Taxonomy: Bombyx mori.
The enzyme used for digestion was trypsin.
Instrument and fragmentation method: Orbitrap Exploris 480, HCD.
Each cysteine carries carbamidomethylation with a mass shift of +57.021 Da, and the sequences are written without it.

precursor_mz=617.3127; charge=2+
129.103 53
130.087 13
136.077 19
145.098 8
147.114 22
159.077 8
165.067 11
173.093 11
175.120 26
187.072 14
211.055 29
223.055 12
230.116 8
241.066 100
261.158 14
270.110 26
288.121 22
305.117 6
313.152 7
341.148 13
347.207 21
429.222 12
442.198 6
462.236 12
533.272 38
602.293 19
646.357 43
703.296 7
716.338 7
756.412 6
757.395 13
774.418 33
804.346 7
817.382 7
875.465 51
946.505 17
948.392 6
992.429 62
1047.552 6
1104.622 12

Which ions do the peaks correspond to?
- 175.120: y1 +R
- 347.207: y3 +TA
- 462.236: y4 +D
- 533.272: y5 +A
- 646.357: y6 +L
- 774.418: y7 +Q
- 875.465: y8 +T
- 946.505: y9 +A
- 1047.552: y10 +T
- 187.072: b2 +AD
- 288.121: b3 +T
- 756.412: y7-H2O
- 757.395: y7-NH3
- 270.110: b3-H2O
- 341.148: b4-H2O
- 442.198: b5-H2O
- 159.077: a2
- 145.098: internal TA-CO
- 173.093: internal TA
- 230.116: internal TQ

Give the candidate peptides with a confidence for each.
#1 ADTATQLADTAR [99%]

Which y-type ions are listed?
y1, y3, y4, y5, y6, y7, y8, y9 and y10.

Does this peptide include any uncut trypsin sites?
No missed cleavages.